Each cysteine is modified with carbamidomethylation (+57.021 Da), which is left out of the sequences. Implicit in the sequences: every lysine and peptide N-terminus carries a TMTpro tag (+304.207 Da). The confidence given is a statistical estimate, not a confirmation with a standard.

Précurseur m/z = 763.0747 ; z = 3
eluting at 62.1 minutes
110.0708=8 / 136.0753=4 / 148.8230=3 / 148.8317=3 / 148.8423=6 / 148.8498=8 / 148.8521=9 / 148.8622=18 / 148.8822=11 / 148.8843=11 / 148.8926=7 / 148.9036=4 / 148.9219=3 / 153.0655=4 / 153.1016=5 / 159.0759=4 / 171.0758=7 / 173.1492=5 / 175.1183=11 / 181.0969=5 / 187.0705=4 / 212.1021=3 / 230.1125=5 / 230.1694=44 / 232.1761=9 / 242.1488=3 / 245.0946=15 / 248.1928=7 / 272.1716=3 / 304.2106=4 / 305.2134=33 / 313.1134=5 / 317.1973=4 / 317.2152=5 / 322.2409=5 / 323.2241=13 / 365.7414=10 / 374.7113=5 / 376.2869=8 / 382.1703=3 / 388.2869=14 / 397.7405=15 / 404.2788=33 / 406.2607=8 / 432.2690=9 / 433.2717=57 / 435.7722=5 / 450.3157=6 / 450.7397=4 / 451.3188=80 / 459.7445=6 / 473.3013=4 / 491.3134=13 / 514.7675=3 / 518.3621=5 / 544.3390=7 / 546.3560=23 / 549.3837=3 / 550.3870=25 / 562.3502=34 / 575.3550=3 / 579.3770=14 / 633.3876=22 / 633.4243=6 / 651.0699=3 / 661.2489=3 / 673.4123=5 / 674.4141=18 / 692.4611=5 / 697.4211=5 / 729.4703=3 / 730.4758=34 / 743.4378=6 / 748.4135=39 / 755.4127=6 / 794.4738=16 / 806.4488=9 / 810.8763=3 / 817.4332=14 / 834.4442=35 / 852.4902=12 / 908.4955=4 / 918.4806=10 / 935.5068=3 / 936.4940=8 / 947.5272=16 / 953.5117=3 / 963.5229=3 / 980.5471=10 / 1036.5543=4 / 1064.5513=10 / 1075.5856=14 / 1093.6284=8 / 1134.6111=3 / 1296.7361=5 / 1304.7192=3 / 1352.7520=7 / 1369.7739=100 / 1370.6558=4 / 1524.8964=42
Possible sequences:
#1 VSAADSTQVDGGTPM[Oxidation]VK (prob. 99%)
Modifications: oxidation on M15
Molecular formula: C84[13C]14H165N21[15N]4O34S
Monoisotopic mass: 2286.2023 Da
Explained intensity: 37%
Cleavages seen: 11 of 16
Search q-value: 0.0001
From protein: Band 4.1-like protein 1 (Epb41l1, Q9Z2H5)
Organism: Mus musculus
Observed mass: 2286.202 Da
Order taken from the database: S6-T7, V9-T13
What each peak is: 451.32 y1 | 550.39 y2 | 697.42 y3 | 794.47 y4 | 397.74 y4^2+ | 404.28 b1 | 491.31 b2 | 562.35 b3 | 633.39 b4 | 748.41 b5 | 936.49 b7 | 1064.55 b8 | 633.42 y3-CH4SO | 730.48 y4-CH4SO | 365.74 y4-CH4SO^2+ | 473.30 b2-H2O | 544.34 b3-H2O | 817.43 b6-H2O | 918.48 b7-H2O | 376.29 a1 | 908.50 a7 | 1036.55 a8 | 212.10 internal SAA-H2O | 230.11 internal SAA | 305.21 cleaved tag

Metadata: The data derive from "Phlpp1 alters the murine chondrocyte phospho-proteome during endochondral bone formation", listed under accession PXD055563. Sample species: Mus musculus. The sample: material: chondrocytes; extract: total protein (unenriched); fraction: 11. Digest: trypsin. Acquisition instrument: Orbitrap Fusion Lumos.